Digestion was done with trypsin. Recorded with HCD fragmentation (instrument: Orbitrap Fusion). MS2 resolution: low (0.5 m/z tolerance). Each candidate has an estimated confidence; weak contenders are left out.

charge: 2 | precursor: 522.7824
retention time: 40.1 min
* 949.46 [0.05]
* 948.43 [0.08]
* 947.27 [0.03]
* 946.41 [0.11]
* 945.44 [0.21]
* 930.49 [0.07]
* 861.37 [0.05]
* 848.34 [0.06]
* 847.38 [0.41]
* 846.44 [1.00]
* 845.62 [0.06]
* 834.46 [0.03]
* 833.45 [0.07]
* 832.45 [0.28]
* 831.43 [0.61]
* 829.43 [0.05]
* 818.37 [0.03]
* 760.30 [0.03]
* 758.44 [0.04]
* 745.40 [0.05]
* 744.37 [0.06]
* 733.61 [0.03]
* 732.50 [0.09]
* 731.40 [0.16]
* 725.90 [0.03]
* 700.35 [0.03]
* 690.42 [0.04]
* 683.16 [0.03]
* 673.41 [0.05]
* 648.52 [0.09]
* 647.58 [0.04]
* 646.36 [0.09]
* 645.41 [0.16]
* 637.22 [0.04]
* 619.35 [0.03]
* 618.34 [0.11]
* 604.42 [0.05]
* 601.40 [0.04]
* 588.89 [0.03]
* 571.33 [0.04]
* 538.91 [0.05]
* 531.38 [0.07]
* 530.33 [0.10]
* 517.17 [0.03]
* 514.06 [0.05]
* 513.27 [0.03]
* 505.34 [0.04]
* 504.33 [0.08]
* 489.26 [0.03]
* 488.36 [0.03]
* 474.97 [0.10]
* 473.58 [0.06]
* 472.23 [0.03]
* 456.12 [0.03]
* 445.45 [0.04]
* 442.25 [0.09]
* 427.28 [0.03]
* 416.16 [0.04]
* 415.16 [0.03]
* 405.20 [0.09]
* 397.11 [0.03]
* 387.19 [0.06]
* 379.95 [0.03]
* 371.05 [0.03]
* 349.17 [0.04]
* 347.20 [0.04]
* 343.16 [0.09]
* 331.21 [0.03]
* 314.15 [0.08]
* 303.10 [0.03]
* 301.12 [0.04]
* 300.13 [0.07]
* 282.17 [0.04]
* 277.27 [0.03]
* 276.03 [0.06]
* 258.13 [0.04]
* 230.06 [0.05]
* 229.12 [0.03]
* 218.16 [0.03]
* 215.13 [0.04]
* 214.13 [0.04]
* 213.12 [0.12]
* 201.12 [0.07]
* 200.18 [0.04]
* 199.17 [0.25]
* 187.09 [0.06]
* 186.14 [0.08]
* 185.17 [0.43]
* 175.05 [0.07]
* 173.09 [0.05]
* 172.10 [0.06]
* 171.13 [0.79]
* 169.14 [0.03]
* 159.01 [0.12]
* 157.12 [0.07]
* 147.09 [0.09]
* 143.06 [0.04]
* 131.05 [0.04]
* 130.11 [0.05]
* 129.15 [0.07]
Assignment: VVDLNVEEK
Confidence: 99%
Modifications: none; Chemical formula: C45H77N11O17; Monoisotopic mass: 1043.5499 Da; Explained intensity: 41%; Observed mass: 1043.550 Da
Peak labels: 147.09 = y1, 405.20 = y3, 504.33 = y4, 618.34 = y5, 731.40 = y6, 846.44 = y7, 945.44 = y8, 199.17 = b2, 314.15 = b3, 427.28 = b4, 129.15 = y1-H2O, 258.13 = y2-H2O, 387.19 = y3-H2O, 829.43 = y7-NH3, 171.13 = a2, 619.35 = y5 iso1, 732.50 = y6 iso1, 847.38 = y7 iso1, 946.41 = y8 iso1